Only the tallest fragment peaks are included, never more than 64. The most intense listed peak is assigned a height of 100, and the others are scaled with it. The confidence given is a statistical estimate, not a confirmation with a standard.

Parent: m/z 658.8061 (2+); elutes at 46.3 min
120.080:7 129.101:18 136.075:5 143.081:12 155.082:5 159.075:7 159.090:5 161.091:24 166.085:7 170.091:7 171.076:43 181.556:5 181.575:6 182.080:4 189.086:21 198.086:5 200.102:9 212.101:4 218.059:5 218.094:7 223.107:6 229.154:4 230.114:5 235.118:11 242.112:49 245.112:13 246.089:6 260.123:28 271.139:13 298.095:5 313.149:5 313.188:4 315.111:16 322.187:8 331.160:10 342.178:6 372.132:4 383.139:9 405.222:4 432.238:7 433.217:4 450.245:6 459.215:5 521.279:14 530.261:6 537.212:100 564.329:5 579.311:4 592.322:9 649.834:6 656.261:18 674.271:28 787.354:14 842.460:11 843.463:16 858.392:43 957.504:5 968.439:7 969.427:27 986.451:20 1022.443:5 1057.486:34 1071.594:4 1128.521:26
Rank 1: TSAAQAIHPGC(+57.02)GF (confidence 0.99)
Mods: carbamidomethylation on C11
Theoretical neutral mass: 1315.5979 Da
Error: -0.2 ppm
Intensity explained: 76%
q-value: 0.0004
Protein: Methylcrotonoyl-CoA carboxylase subunit alpha, mitochondrial (MCCC1, Q96RQ3)
Position in protein: 119-131
Observed mass: 1315.598 Da
Specificity: one end was not made by the enzyme
Order not fixed by the main ion series: T1-S2, P9-G10
Peak labels: 120.080 (imm F); 143.081 (internal-AA); 155.082 (internal-PG); 159.075 (internal-SA); 161.091 (a2); 166.085 (y1); 171.076 (b2-H2O); 189.086 (b2); 200.102 (internal-AQ); 212.101 (internal-SAA-H2O); 218.059 (internal-GC(+57.02)); 223.107 (y2); 230.114 (internal-SAA); 235.118 (internal-HP); 242.112 (b3-H2O); 260.123 (b3); 271.139 (internal-AAQ); 313.149 (b4-H2O); 313.188 (internal-QAI); 315.111 (internal-PGC(+57.02)); 322.187 (internal-AIH); 331.160 (b4); 342.178 (internal-AAQA); 372.132 (internal-PGC(+57.02)G); 383.139 (y3); 405.222 (internal-IHPG); 450.245 (internal-QAIH); 459.215 (b5); 530.261 (b6); 537.212 (y5); 674.271 (y6); 787.354 (y7); 858.392 (y8); 969.427 (y9-NH3); 986.451 (y9); 1057.486 (y10); 1128.521 (y11)

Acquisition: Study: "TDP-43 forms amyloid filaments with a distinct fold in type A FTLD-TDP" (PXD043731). Origin (species): Homo sapiens. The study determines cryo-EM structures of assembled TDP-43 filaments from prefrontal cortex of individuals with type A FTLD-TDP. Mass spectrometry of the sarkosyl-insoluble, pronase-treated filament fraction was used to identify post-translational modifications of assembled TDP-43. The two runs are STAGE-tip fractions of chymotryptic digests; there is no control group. Sarkosyl-insoluble, pronase-treated TDP-43 filaments dissolved in HFIP, reduced, alkylated, chymotrypsin-digested, STAGE-tip fractionated; nanoLC C18 (HSS T3) on Orbitrap Eclipse, DDA HCD MS2. Digestion was done with chymotrypsin. Data were collected with HCD fragmentation on Orbitrap Eclipse.